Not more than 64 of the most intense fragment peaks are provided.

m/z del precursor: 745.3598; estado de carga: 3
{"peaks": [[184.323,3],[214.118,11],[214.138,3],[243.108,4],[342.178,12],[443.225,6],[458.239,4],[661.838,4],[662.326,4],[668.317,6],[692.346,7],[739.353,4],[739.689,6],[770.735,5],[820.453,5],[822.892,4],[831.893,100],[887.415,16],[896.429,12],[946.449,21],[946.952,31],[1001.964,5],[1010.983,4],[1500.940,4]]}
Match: VNQTQPEDTSGQQKPHPGER isolated at M+1, probability 0.85
Modified residues: none
Elemental formula: C91H145N31O35
Calculated mass: 2232.0519 Da
Cleavages seen: 6 of 19
Taxon: Homo sapiens
Neutral mass: 2233.058 Da (M+1 peak)
Peak identities: 458.24 y4, 692.35 y6, 831.89 y15^2, 946.45 y17^2, 214.12 b2, 342.18 b3, 443.23 b4, 822.89 y15-H2O^2, 887.42 y16-NH3^2, 1001.96 y18-NH3^2, 739.35 parent-NH3^3, 243.11 internal-NQ, 739.69 parent-NH3^3 iso1, 946.95 y17^2 iso1

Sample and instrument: The sample material stems from Homo sapiens. Recorded for this sample: strain: U2OS; treatment: untreated; time: 0 h; extract: His10-SUMO-2 conjugate purification (denaturing). Proteolytic enzyme: trypsin. The peptide ions were fragmented by HCD.